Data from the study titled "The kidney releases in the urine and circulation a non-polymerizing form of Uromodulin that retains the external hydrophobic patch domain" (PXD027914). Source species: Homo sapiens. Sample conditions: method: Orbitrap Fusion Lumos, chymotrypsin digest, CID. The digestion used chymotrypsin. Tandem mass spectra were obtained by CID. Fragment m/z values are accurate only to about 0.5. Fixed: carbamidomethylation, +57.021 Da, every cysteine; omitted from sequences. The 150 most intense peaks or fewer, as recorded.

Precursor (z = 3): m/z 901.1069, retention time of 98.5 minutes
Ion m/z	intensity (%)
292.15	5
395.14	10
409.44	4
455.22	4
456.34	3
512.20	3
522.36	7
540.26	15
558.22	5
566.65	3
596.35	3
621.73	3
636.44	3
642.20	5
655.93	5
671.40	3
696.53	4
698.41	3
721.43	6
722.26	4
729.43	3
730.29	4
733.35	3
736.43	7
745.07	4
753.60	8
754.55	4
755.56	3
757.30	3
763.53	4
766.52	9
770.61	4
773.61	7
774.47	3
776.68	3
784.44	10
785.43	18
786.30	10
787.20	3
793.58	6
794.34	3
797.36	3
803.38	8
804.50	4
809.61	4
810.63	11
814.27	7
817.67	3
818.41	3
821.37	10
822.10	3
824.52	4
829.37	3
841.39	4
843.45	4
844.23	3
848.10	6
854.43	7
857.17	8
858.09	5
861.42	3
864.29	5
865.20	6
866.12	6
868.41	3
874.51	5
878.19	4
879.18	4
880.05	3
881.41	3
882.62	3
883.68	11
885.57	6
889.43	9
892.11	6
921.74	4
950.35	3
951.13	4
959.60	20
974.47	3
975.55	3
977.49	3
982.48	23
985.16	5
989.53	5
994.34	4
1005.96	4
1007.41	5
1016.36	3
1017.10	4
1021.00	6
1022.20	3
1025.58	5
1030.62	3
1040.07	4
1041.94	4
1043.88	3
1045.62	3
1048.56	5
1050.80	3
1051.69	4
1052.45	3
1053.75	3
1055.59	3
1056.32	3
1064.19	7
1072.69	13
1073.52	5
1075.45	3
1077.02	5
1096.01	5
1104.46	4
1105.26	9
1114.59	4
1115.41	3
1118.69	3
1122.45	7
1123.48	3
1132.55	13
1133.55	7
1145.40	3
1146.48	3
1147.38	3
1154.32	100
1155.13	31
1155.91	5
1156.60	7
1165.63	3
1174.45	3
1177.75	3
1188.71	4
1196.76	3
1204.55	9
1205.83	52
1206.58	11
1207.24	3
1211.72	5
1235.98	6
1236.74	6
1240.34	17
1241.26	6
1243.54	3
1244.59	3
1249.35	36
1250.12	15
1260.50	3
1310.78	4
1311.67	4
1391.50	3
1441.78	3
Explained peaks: -
Candidate sequences: no confident match